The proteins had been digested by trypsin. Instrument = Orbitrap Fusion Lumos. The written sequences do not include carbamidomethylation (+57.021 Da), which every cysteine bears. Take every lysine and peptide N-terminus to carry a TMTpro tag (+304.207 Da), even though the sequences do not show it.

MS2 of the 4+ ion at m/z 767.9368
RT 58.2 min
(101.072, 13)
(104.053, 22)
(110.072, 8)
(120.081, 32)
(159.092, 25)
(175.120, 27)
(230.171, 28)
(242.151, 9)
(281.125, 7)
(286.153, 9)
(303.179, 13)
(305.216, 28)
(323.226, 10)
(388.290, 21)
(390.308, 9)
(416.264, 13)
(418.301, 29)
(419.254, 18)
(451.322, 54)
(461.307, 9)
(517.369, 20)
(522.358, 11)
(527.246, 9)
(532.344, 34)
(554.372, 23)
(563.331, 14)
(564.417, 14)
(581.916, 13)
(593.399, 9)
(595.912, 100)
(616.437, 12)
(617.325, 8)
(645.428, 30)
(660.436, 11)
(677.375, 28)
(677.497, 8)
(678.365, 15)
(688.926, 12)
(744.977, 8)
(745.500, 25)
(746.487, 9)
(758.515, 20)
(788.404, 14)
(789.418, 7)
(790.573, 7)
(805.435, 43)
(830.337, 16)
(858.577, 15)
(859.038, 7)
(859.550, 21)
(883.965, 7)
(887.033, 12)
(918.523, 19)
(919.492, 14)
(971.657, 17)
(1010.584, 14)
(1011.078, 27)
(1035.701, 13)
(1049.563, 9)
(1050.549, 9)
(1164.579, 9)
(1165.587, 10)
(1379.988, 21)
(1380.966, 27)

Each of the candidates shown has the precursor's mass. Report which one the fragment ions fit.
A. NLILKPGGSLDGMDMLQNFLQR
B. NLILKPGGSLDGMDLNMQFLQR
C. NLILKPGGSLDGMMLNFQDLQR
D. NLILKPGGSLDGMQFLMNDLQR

Best fit: A

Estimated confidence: 0.90
Fragment assignments: 101.072 immonium Q; 104.053 immonium M; 120.081 immonium F; 175.120 y(1); 242.151 internal LQ; 286.153 y(2)-17; 303.179 y(2); 305.216 whole tag; 416.264 y(3); 419.254 b(1); 527.246 internal PGGSLD; 532.344 b(2); 563.331 y(4); 595.912 b(5)^2; 645.428 b(3); 677.375 y(5); 744.977 b(9)^2; 758.515 b(4); 788.404 y(6)-17; 805.435 y(6); 859.038 b(11)^2; 918.523 y(7); 1010.584 b(14)^2; 1011.078 b(14)^2 M+1; 1049.563 y(8); 1164.579 y(9); 1165.587 y(9) M+1